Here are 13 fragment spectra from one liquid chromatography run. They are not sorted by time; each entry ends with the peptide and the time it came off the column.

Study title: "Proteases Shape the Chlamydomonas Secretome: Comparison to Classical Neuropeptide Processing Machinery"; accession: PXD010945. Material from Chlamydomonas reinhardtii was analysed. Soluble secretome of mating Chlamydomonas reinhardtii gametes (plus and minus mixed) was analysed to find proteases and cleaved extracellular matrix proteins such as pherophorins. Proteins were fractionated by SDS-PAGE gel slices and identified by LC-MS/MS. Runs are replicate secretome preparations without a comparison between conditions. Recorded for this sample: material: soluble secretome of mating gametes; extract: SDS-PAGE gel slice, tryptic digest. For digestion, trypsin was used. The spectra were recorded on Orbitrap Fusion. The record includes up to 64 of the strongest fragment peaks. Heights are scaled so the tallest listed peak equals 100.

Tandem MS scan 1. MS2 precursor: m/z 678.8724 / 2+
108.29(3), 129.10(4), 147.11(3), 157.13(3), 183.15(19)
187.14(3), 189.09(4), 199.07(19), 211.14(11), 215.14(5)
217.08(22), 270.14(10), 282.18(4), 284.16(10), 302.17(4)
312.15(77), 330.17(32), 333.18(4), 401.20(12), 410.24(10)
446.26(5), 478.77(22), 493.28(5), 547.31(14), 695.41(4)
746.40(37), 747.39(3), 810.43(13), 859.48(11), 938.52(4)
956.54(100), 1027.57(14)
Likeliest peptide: DTLAPIAQTLADK
Confidence in the match: near certain, 99%
Ion assignments:
m/z 147.11: y1
m/z 333.18: y3
m/z 446.26: y4
m/z 547.31: y5
m/z 746.40: y7
m/z 859.48: y8
m/z 956.54: y9
m/z 478.77: y9^2
m/z 1027.57: y10
m/z 217.08: b2
m/z 330.17: b3
m/z 401.20: b4
m/z 810.43: b8
m/z 129.10: y1-H2O
m/z 938.52: y9-H2O
m/z 199.07: b2-H2O
m/z 312.15: b3-H2O
m/z 189.09: a2
m/z 302.17: a3
m/z 183.15: int(PI-CO)
m/z 187.14: int(TL-CO)
m/z 211.14: int(PI)
m/z 215.14: int(TL)
m/z 282.18: int(LAP)
m/z 410.24: int(PIAQ)
tR = 91.3 min

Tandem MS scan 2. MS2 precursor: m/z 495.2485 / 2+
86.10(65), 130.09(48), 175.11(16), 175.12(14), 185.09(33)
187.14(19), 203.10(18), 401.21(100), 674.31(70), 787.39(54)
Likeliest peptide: TTLGTDPER
Confidence in the match: near certain, 99%
Ion assignments:
m/z 175.12: y1
m/z 401.21: y3
m/z 674.31: y6
m/z 787.39: y7
m/z 203.10: b2
m/z 185.09: b2-H2O
m/z 175.11: a2
m/z 86.10: Imm-L/I
tR = 30.3 min

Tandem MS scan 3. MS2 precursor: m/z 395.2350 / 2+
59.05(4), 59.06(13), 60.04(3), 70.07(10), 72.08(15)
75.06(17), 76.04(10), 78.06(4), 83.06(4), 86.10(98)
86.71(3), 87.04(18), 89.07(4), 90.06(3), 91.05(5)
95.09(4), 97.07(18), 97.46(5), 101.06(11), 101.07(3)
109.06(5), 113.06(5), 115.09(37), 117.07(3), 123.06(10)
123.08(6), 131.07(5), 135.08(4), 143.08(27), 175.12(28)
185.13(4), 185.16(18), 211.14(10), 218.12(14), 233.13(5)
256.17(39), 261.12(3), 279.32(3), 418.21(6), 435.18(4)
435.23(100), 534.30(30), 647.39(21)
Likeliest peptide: AALVPYR
Confidence in the match: very likely, 95%
Ion assignments:
m/z 175.12: y1
m/z 435.23: y3
m/z 534.30: y4
m/z 647.39: y5
m/z 143.08: b2
m/z 256.17: b3
m/z 418.21: y3-NH3
m/z 115.09: a2
m/z 185.13: int(AL)
m/z 233.13: int(PY-CO)
m/z 261.12: int(PY)
m/z 70.07: Imm-P
m/z 72.08: Imm-V
m/z 86.10: Imm-L/I
tR = 53.3 min

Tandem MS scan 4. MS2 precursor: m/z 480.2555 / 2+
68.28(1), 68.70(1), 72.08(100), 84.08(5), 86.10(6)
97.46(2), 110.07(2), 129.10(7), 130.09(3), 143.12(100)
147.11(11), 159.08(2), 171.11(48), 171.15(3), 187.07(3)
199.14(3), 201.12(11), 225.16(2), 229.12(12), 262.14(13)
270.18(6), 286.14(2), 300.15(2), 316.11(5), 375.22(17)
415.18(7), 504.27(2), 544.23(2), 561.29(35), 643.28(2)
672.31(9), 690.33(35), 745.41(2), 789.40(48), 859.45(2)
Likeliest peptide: AVVEGELDK
Confidence in the match: near certain, 99%
Ion assignments:
m/z 147.11: y1
m/z 262.14: y2
m/z 375.22: y3
m/z 504.27: y4
m/z 561.29: y5
m/z 690.33: y6
m/z 789.40: y7
m/z 171.11: b2
m/z 270.18: b3
m/z 129.10: y1-H2O
m/z 130.09: y1-NH3
m/z 672.31: y6-H2O
m/z 143.12: a2
m/z 159.08: int(EG-CO)
m/z 171.15: int(VV-CO)
m/z 187.07: int(EG)
m/z 199.14: int(VV)
m/z 201.12: int(VE-CO)
m/z 229.12: int(VE)
m/z 286.14: int(VEG)
m/z 300.15: int(GEL)
m/z 316.11: int(EGE)
m/z 415.18: int(VEGE)
m/z 72.08: Imm-V
m/z 84.08: Imm-K-NH3
m/z 86.10: Imm-L/I
tR = 41.2 min

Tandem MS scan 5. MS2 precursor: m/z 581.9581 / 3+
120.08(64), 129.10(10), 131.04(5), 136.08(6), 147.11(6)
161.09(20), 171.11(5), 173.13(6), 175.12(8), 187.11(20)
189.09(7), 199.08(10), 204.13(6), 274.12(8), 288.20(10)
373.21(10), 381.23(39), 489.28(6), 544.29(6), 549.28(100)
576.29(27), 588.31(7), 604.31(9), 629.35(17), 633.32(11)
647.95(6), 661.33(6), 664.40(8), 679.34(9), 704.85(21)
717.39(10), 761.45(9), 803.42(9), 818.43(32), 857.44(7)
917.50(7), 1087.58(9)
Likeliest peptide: STFSGISM[+15.9949]VTLDKEGR
Confidence in the match: near certain, 99%
Ion assignments:
m/z 175.12: y1
m/z 489.28: y4
m/z 604.31: y5
m/z 717.39: y6
m/z 818.43: y7
m/z 917.50: y8
m/z 576.29: y10^2
m/z 661.33: y12^2
m/z 704.85: y13^2
m/z 189.09: b2
m/z 1087.58: y10-CH4SO
m/z 544.29: y10-CH4SO^2
m/z 629.35: y12-CH4SO^2
m/z 161.09: a2
m/z 120.08: Imm-F
tR = 77.0 min

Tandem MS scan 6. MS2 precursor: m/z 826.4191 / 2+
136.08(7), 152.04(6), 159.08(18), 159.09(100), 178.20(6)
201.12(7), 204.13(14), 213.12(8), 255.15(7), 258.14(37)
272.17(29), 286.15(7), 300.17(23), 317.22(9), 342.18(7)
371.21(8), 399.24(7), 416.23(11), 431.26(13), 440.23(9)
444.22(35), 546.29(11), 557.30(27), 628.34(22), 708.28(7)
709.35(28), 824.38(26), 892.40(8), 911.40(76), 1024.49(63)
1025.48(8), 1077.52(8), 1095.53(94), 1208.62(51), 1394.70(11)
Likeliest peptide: SAVWLALSDYDNLGK
Confidence in the match: near certain, 99%
Ion assignments:
m/z 204.13: y2
m/z 317.22: y3
m/z 431.26: y4
m/z 546.29: y5
m/z 709.35: y6
m/z 824.38: y7
m/z 911.40: y8
m/z 1024.49: y9
m/z 1095.53: y10
m/z 1208.62: y11
m/z 1394.70: y12
m/z 159.08: b2
m/z 258.14: b3
m/z 444.22: b4
m/z 557.30: b5
m/z 628.34: b6
m/z 1077.52: y10-H2O
m/z 416.23: a4
m/z 201.12: int(LS)
m/z 272.17: int(WL-CO)
m/z 286.15: int(VW)
m/z 300.17: int(WL)
m/z 371.21: int(WLA)
m/z 136.08: Imm-Y
m/z 159.09: Imm-W
tR = 124.3 min

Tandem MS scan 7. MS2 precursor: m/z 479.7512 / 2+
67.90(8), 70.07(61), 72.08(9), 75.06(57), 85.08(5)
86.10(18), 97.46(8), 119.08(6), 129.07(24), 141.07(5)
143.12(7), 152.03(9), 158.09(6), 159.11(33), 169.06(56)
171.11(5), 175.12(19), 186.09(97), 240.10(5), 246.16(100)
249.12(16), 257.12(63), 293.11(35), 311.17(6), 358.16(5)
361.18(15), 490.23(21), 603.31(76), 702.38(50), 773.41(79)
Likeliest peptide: GQAVLEDAR
Confidence in the match: near certain, 99%
Ion assignments:
m/z 175.12: y1
m/z 246.16: y2
m/z 361.18: y3
m/z 490.23: y4
m/z 603.31: y5
m/z 702.38: y6
m/z 773.41: y7
m/z 186.09: b2
m/z 257.12: b3
m/z 169.06: b2-NH3
m/z 240.10: b3-NH3
m/z 158.09: a2
m/z 143.12: int(AV-CO)
m/z 171.11: int(AV)
m/z 72.08: Imm-V
m/z 86.10: Imm-L/I
tR = 36.6 min

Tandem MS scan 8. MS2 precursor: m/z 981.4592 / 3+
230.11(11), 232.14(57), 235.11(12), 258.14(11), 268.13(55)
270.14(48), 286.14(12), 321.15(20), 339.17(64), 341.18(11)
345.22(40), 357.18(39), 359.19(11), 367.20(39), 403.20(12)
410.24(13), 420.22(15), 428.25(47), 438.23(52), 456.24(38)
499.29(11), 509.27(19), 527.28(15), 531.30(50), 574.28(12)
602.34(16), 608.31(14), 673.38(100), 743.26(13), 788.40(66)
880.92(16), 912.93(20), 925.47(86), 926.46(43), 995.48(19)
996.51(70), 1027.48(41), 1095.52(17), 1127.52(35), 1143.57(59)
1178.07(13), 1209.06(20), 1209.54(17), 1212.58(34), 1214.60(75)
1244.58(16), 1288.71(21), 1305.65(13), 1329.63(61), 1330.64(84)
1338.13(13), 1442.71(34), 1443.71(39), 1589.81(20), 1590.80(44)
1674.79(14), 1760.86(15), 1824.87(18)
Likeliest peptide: APTSVAYAETQSM[+15.9949]FLDAFAHDAAWLGR
Confidence in the match: near certain, 99%
Ion assignments:
m/z 232.14: y2
m/z 345.22: y3
m/z 531.30: y4
m/z 602.34: y5
m/z 673.38: y6
m/z 788.40: y7
m/z 925.47: y8
m/z 996.51: y9
m/z 1143.57: y10
m/z 1214.60: y11
m/z 1329.63: y12
m/z 1442.71: y13
m/z 1589.81: y14
m/z 270.14: b3
m/z 357.18: b4
m/z 456.24: b5
m/z 527.28: b6
m/z 339.17: b4-H2O
m/z 438.23: b5-H2O
m/z 509.27: b6-H2O
m/z 428.25: a5
m/z 499.29: a6
m/z 230.11: int(TQ)
m/z 235.11: int(AY)
m/z 258.14: int(SVA)
m/z 268.13: int(PTS-H2O)
m/z 286.14: int(PTS)
m/z 359.19: int(TSVA)
m/z 1330.64: y12+i
m/z 1443.71: y13+i
tR = 146.9 min

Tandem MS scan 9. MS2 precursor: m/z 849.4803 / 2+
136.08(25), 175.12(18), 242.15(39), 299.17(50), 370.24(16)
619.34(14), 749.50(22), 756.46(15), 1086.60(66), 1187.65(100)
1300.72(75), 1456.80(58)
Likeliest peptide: LQGVLTSNEVQQILR
Confidence in the match: near certain, 99%
Ion assignments:
m/z 175.12: y1
m/z 756.46: y6
m/z 1086.60: y9
m/z 1187.65: y10
m/z 1300.72: y11
m/z 1456.80: y13
m/z 242.15: b2
m/z 299.17: b3
tR = 111.3 min

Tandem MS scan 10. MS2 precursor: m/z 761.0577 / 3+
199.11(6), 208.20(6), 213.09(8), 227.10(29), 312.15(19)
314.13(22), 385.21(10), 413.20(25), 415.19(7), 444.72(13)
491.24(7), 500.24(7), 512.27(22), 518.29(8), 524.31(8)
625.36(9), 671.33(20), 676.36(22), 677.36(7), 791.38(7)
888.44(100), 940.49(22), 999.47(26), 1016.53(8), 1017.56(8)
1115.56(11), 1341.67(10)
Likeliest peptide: TPDVVLLSDPEVQPDSANKEK
Confidence in the match: near certain, 99%
Ion assignments:
m/z 518.29: y4
m/z 676.36: y6
m/z 791.38: y7
m/z 888.44: y8
m/z 444.72: y8^2
m/z 1115.56: y10
m/z 1341.67: y12
m/z 671.33: y12^2
m/z 199.11: b2
m/z 314.13: b3
m/z 413.20: b4
m/z 512.27: b5
m/z 625.36: b6
m/z 940.49: b9
m/z 999.47: y9-NH3
m/z 500.24: y9-NH3^2
m/z 385.21: a4
m/z 213.09: int(PD)
m/z 227.10: int(PE)
m/z 312.15: int(PDV)
m/z 524.31: int(PDVVL)
tR = 84.7 min

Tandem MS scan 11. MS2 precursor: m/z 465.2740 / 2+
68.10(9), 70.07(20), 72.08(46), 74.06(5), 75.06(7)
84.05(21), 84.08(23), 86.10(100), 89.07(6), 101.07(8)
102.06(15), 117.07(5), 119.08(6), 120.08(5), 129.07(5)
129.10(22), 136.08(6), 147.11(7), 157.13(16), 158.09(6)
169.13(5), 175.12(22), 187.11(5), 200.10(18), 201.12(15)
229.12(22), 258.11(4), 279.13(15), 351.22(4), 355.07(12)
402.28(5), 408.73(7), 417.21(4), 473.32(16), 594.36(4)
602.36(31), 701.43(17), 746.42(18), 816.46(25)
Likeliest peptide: IDVEAVKR
Confidence in the match: near certain, 99%
Ion assignments:
m/z 175.12: y1
m/z 402.28: y3
m/z 473.32: y4
m/z 602.36: y5
m/z 701.43: y6
m/z 351.22: y6^2
m/z 816.46: y7
m/z 408.73: y7^2
m/z 229.12: b2
m/z 158.09: y1-NH3
m/z 201.12: a2
m/z 72.08: Imm-V
m/z 84.05: Imm-E-H2O
m/z 84.08: Imm-K-NH3
m/z 86.10: Imm-L/I
m/z 102.06: Imm-E
tR = 38.2 min

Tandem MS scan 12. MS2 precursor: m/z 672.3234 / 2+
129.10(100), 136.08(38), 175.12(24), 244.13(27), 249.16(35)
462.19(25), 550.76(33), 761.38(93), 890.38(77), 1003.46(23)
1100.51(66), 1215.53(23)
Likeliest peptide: KDPLAEIDDGDR
Confidence in the match: near certain, 99%
Ion assignments:
m/z 175.12: y1
m/z 462.19: y4
m/z 890.38: y8
m/z 1003.46: y9
m/z 1100.51: y10
m/z 550.76: y10^2
m/z 1215.53: y11
m/z 244.13: b2
tR = 64.6 min

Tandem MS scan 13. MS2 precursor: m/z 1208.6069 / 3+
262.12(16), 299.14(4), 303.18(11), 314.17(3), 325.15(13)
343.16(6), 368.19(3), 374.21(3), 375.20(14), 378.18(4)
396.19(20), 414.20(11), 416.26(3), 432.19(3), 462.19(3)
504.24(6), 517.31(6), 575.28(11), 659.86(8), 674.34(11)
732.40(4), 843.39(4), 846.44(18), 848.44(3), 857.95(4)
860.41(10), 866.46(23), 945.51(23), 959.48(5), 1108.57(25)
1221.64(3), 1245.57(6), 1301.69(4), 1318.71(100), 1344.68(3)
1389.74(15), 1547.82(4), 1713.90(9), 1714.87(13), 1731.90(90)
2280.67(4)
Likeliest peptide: NFIEAVDAVDNGVGQYTVPSGTAPLYVNNTTLGAR
Confidence in the match: near certain, 99%
Ion assignments:
m/z 303.18: y3
m/z 416.26: y4
m/z 517.31: y5
m/z 732.40: y7
m/z 846.44: y8
m/z 945.51: y9
m/z 1108.57: y10
m/z 1221.64: y11
m/z 1318.71: y12
m/z 659.86: y12^2
m/z 1389.74: y13
m/z 1547.82: y15
m/z 1731.90: y17
m/z 866.46: y17^2
m/z 262.12: b2
m/z 375.20: b3
m/z 504.24: b4
m/z 575.28: b5
m/z 674.34: b6
m/z 860.41: b8
m/z 959.48: b9
m/z 1245.57: b12
m/z 1301.69: y12-NH3
m/z 1713.90: y17-H2O
m/z 1714.87: y17-NH3
m/z 857.95: y17-NH3^2
m/z 843.39: b8-NH3
m/z 314.17: int(IEA)
m/z 343.16: int(PSGT)
m/z 374.21: int(PLY)
m/z 414.20: int(PSGTA)
tR = 134.0 min